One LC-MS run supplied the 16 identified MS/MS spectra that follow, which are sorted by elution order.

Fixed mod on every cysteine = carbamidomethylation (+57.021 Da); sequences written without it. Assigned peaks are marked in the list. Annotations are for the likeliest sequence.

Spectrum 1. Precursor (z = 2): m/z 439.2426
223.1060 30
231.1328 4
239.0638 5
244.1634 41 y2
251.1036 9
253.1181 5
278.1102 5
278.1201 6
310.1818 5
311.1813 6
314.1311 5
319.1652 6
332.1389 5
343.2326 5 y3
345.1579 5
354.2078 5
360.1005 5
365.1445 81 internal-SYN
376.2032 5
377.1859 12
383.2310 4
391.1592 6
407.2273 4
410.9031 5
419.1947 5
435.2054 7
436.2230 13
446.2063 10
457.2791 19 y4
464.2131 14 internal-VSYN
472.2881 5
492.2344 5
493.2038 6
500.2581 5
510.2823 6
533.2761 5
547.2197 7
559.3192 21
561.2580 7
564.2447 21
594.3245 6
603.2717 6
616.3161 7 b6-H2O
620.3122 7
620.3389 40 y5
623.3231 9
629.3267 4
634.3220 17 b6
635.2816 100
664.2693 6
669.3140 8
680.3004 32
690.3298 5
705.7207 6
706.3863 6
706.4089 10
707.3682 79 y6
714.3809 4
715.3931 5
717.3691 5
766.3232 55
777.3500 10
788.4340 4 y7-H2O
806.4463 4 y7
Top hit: AVSYNVPK (0.99)
Modifications: none; Mass error: +0.1 ppm; Protein match: Enoyl-[acyl-carrier-protein] reductase, mitochondrial (etr1, Q10488); Residues whose order the peaks leave open: P7-K8

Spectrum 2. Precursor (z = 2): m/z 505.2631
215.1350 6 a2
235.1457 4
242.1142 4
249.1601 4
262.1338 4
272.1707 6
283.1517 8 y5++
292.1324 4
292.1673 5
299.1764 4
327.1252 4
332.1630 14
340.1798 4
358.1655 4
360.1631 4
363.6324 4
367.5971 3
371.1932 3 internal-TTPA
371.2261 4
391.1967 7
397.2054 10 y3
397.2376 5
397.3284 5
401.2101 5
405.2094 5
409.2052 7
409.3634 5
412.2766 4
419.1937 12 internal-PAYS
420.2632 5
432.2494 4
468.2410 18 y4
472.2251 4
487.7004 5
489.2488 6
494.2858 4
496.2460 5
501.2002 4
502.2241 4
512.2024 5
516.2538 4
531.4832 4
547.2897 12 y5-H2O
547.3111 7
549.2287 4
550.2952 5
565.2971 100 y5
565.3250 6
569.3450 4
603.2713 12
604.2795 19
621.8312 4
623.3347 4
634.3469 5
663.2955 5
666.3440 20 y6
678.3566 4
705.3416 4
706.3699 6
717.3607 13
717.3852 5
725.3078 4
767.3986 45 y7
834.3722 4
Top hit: EITTPAYSK (0.99)
Modifications: none; Mass error: -1.1 ppm; Protein match: Siroheme biosynthesis protein met8 (met8, O14172); Residues whose order the peaks leave open: E1-I2, Y7-K9

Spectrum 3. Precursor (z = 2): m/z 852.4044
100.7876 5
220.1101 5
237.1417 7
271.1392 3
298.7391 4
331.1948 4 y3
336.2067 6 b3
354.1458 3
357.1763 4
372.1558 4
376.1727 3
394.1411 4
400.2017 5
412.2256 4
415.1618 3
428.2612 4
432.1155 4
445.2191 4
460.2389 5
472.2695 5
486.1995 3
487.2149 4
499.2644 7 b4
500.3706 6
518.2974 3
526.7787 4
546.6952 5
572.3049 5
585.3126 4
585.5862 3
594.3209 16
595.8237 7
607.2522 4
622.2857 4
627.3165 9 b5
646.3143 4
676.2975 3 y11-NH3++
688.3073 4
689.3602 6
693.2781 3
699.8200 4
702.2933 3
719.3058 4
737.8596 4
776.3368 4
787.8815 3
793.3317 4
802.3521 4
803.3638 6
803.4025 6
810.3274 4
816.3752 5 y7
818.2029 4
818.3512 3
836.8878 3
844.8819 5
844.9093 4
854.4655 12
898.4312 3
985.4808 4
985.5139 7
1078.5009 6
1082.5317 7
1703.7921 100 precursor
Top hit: VHVYQFNNCNPSPK (0.90)
Modifications: only the fixed ones; Mass error: +3.3 ppm; Protein match: Guanosine-diphosphatase (gdp1, Q9UT35); Residues whose order the peaks leave open: V1-V3, F6-N7, N8-P11, S12-K14

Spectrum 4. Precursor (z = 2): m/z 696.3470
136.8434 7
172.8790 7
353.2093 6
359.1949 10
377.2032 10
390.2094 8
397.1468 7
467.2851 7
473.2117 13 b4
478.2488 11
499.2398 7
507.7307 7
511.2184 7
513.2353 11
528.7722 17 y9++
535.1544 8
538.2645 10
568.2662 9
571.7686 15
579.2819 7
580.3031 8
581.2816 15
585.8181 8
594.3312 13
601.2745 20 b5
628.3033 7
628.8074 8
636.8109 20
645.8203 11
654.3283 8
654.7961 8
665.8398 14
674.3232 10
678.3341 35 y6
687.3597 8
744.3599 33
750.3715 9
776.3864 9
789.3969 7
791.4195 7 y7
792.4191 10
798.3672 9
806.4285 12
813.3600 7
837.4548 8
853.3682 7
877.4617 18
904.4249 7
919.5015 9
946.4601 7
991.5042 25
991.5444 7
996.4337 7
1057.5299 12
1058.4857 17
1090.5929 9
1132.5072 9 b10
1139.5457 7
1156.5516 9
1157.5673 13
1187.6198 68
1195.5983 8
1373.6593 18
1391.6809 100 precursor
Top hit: FSTHQLSSEDIK (0.90)
Modifications: none; Mass error: +4.7 ppm; Protein match: Large ribosomal subunit protein mL58 (mrpl20, O94723); Residues whose order the peaks leave open: F1-T3, S7-D10, I11-K12

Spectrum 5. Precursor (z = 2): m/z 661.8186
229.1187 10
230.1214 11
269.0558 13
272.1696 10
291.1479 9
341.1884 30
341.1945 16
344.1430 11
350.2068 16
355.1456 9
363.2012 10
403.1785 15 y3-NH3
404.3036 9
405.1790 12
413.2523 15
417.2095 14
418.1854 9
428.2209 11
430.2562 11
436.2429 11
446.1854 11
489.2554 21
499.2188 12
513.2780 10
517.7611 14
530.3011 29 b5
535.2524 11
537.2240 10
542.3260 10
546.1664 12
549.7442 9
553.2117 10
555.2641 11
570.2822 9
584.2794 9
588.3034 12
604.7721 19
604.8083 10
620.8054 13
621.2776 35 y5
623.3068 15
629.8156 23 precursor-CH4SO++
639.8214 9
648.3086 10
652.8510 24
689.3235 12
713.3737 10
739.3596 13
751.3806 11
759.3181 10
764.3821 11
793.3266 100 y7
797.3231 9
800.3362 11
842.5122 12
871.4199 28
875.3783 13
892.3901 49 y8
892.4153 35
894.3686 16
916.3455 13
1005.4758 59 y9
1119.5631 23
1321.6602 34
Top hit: GM(ox)ILVGDSNNMR (0.90)
Modifications: oxidation on M2; Mass error: +8.2 ppm; Protein match: Squalene epoxidase erg1 (erg1, Q9C1W3); Residues whose order the peaks leave open: G1-I3, G6-D7, S8-R12

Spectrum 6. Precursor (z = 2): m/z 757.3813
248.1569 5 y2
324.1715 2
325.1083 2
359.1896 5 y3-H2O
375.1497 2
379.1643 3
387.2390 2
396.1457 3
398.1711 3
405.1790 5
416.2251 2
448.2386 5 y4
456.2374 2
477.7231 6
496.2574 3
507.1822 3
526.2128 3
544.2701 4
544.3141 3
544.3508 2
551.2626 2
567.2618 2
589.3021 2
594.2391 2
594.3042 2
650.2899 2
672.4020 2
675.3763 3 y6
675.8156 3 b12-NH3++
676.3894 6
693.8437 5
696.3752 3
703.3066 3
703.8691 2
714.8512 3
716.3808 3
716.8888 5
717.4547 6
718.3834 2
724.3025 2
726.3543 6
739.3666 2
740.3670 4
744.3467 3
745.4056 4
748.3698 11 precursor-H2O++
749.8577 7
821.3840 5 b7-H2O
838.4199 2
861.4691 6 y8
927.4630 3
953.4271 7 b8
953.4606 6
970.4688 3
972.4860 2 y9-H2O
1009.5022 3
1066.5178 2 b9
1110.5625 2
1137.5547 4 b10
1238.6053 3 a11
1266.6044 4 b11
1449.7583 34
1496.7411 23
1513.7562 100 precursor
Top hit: KTM(ox)FESVNLAETK (0.99)
Modifications: oxidation on M3; Mass error: -0.9 ppm; Protein match: Probable proline dehydrogenase, mitochondrial (SPCC70.03c, O74524); Residues whose order the peaks leave open: K1-E5, S6-V7, T12-K13

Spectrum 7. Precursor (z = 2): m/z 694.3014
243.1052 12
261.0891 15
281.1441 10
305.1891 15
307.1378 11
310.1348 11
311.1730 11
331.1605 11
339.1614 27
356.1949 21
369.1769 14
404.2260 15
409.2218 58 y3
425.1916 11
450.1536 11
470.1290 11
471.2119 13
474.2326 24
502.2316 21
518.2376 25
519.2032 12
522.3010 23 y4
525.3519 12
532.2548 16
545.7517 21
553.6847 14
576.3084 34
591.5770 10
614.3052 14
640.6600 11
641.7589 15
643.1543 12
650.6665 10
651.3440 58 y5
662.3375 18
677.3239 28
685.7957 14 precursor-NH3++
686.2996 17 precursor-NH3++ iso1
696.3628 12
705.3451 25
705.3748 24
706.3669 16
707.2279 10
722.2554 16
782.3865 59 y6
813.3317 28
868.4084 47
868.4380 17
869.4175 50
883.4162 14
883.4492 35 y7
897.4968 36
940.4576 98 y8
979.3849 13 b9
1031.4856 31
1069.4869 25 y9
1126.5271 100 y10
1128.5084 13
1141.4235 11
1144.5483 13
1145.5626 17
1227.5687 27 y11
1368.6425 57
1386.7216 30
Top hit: CTGEGTMEIYAR (0.99)
Modifications: only the fixed ones; Mass error: -1.8 ppm; Protein match: DNA-directed RNA polymerase II subunit RPB3 (rpb3, P37382); Residues whose order the peaks leave open: Y10-R12
Probable second peptide in the scan: QNLYYEATGTAR (2+), giving b3 356.19, y4 404.23, y6 576.31, y9 1031.49

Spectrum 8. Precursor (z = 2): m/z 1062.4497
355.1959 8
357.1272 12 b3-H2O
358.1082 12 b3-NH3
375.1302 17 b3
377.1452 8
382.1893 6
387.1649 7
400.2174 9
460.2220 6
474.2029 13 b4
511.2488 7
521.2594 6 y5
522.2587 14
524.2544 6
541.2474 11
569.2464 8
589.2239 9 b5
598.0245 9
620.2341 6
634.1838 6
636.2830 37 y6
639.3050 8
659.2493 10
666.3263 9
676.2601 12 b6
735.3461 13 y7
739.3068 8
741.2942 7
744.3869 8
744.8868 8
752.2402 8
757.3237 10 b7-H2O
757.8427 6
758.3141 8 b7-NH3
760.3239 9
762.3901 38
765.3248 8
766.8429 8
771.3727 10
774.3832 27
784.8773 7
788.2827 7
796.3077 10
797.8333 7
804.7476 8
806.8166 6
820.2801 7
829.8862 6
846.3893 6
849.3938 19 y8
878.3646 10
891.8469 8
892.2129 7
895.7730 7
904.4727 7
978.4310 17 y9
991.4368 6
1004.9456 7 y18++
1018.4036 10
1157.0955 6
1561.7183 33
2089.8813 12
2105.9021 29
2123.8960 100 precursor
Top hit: DMQVDSVNQEENVDSGETK (0.99)
Modifications: none; Mass error: -5.3 ppm; Protein match: Probable 26S proteasome regulatory subunit rpn3 (rpn3, O42897); Residues whose order the peaks leave open: M2-Q3, V7-E10, S15-K19

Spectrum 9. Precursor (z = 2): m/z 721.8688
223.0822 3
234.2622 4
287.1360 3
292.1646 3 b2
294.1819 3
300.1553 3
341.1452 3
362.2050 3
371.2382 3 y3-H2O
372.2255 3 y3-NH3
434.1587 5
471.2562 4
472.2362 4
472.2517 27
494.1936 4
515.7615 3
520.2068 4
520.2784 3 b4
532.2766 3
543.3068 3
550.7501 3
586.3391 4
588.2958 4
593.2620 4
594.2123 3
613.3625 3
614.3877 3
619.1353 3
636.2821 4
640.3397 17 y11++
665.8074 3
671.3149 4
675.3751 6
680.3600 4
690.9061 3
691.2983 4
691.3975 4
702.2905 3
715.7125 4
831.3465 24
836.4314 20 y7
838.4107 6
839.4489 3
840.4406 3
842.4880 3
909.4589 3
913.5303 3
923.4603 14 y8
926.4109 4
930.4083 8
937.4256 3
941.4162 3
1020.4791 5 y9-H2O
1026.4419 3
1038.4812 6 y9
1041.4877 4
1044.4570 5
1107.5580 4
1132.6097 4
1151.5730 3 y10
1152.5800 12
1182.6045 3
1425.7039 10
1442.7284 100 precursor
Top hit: YKLDSCVSTLTR (0.90)
Modifications: only the fixed ones; Mass error: -0.3 ppm; Protein match: Dynamin-like GTPase msp1, mitochondrial (msp1, P87320); Residues whose order the peaks leave open: C6-R12
Probable second peptide in the scan: LDAVNVEDDPEAR (2+), giving b3 300.16, y4 472.25, y7 831.35, y9 1044.46

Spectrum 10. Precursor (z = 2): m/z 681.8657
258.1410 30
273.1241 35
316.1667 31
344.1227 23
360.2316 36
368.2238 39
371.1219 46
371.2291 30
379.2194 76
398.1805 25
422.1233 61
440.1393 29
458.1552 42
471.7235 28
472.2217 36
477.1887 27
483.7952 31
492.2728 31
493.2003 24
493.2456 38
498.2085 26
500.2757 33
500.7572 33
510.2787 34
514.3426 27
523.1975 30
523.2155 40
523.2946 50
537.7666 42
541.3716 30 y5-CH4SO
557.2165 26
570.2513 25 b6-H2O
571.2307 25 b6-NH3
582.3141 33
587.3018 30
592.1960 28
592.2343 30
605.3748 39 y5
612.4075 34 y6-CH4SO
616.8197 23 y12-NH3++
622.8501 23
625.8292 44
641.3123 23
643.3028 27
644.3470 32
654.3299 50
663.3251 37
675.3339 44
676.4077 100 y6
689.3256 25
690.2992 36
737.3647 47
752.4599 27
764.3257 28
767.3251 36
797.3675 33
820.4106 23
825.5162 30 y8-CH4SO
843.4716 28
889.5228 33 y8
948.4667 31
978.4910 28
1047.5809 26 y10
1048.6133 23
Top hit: LSDGTNVALM(ox)VVK (0.90)
Modifications: oxidation on M10; Mass error: -4.1 ppm; Protein match: Staphylococcal nuclease domain-containing protein 1 (snd1, Q9Y7U7); Residues whose order the peaks leave open: L1-D3, G4-T5, N6-V7, L9-K13

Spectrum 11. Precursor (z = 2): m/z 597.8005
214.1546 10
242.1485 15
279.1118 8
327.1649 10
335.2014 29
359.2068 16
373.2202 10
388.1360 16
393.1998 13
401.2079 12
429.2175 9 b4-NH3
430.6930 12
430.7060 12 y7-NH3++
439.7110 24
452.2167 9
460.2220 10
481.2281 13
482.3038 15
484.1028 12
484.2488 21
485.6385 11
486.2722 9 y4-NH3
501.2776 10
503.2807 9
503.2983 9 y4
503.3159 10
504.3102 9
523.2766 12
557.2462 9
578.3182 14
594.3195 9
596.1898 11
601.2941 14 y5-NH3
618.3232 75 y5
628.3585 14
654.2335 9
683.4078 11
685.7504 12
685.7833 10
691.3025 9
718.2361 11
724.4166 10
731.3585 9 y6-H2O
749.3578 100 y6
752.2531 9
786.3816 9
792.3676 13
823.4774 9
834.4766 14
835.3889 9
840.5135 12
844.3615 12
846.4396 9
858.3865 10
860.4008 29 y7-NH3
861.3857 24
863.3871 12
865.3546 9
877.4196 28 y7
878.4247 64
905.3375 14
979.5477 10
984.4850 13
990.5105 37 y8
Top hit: FGLQMDQLSR (0.99)
Modifications: none; Mass error: +0.1 ppm; Protein match: Fumarate reductase (osm1, O13755); Residues whose order the peaks leave open: F1-G2, Q7-R10

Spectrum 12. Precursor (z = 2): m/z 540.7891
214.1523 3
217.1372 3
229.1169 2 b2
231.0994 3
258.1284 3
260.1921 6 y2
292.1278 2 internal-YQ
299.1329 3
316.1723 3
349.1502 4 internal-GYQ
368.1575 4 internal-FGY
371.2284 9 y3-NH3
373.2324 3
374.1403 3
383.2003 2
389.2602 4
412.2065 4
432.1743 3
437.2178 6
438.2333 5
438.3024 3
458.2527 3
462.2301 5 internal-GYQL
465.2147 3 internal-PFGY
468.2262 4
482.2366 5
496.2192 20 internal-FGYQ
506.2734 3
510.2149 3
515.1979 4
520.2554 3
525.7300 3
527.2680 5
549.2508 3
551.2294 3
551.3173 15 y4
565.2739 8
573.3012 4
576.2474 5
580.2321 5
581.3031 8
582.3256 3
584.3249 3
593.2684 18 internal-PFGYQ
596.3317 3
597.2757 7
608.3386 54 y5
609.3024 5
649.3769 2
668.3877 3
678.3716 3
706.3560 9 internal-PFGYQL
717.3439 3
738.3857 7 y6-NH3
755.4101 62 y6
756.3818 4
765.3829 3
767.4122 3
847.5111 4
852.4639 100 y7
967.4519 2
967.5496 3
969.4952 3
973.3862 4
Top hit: LDPFGYQLK (0.99)
Modifications: none; Mass error: -1.4 ppm; Protein match: Uba3-binding protein but2 (but2, P87167); Residues whose order the peaks leave open: L1-D2, Y6-Q7, L8-K9

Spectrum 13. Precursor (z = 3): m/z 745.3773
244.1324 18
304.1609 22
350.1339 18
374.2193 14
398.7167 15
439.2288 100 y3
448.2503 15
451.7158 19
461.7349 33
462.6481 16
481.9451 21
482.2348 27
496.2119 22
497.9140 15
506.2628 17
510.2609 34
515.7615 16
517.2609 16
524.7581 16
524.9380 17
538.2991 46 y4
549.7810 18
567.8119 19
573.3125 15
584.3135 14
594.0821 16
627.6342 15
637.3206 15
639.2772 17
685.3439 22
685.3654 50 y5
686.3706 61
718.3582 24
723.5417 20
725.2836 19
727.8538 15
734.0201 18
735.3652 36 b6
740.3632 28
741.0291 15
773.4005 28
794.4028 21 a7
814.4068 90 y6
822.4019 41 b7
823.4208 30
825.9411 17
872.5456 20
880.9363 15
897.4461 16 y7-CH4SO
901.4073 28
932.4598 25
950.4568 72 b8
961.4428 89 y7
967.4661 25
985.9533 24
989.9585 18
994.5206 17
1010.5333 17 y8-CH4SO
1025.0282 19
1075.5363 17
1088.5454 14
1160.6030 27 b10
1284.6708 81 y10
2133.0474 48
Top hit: KYTVENSQPLLM(ox)EFVTYR (0.99)
Modifications: oxidation on M12; Mass error: +0.5 ppm; Protein match: Pyruvate dehydrogenase E1 component subunit alpha, mitochondrial (pda1, Q10489); Residues whose order the peaks leave open: K1-N6, P9-L10, T16-R18

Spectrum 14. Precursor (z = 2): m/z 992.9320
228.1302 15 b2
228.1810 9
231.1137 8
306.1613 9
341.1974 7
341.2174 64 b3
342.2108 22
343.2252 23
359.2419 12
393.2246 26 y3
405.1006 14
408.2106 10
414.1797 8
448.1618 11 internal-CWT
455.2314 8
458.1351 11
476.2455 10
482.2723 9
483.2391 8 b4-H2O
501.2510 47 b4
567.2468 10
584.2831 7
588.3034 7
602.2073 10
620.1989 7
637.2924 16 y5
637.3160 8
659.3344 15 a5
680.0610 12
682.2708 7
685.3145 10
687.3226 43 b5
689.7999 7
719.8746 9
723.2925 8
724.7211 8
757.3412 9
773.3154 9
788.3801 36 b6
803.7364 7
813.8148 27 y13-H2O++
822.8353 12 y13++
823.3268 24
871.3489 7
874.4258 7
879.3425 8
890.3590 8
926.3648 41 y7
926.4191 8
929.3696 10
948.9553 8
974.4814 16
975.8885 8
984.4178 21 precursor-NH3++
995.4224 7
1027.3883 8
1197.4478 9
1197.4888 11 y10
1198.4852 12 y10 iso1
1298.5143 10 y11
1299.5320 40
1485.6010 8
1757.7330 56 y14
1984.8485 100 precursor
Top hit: NILCWTGDVCEDEAFR (0.99)
Modifications: only the fixed ones; Mass error: +2.0 ppm; Protein match: UBX domain-containing protein 10 (ucp10, O74498); Residues whose order the peaks leave open: N1-I2, G7-V9, C10-E11, D12-E13, A14-R16

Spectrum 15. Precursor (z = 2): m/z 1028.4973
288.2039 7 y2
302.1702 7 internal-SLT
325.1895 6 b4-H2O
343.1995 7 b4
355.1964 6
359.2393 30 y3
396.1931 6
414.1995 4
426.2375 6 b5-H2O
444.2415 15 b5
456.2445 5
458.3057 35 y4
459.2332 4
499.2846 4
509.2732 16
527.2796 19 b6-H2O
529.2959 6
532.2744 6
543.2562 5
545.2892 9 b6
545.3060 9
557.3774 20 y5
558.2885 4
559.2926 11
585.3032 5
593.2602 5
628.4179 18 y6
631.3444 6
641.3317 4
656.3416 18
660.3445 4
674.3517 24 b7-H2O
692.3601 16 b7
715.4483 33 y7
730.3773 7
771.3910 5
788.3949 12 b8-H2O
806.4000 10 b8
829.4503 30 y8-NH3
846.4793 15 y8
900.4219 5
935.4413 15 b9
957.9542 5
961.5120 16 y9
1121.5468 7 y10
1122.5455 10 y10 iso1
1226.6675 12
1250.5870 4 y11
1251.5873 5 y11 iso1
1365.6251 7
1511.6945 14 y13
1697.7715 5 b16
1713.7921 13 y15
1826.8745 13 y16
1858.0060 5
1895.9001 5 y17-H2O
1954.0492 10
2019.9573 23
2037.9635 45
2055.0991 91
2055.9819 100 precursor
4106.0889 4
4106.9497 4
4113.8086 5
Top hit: AASLTTFNECDMSAVVALR (0.99)
Modifications: only the fixed ones; Mass error: +1.7 ppm; Protein match: Probable dihydrolipoyllysine-residue succinyltransferase component of 2-oxoglutarate dehydrogenase complex, mitochondrial (kgd2, O94681); Residues whose order the peaks leave open: A1-S3, L18-R19
Probable second peptide in the scan: TPPYVTAVPEIESITVNPK (2+), giving b5 558.29, b7 730.38, y11 1226.67, y18 1954.05

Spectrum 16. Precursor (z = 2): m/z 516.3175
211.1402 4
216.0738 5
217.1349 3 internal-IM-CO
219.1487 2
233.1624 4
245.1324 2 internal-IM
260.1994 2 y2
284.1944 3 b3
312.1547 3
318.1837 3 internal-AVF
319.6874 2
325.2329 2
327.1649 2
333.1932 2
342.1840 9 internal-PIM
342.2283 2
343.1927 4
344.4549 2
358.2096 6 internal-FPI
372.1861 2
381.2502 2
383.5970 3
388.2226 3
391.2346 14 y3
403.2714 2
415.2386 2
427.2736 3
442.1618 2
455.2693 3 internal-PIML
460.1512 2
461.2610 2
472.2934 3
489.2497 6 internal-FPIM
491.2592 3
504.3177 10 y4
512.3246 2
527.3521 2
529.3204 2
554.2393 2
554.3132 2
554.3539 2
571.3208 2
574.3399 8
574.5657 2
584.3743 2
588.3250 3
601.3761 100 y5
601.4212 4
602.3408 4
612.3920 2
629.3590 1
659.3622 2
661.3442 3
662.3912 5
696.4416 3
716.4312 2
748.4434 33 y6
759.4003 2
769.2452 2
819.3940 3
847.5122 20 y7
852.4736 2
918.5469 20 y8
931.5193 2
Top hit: IAVFPIMLK (0.99)
Modifications: none; Mass error: -4.3 ppm; Protein match: Mitochondrial inner membrane protein oxa1-2 (oxa102, O43092); Residues whose order the peaks leave open: L8-K9

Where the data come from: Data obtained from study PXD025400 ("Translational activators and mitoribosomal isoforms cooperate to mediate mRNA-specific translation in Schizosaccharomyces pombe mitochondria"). Species of origin: Schizosaccharomyces pombe 927. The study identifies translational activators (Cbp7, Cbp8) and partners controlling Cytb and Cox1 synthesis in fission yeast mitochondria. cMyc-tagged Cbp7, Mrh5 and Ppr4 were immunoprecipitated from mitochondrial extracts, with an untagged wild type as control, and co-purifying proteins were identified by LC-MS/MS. The digesting enzyme was trypsin. Acquisition was done on timsTOF Pro.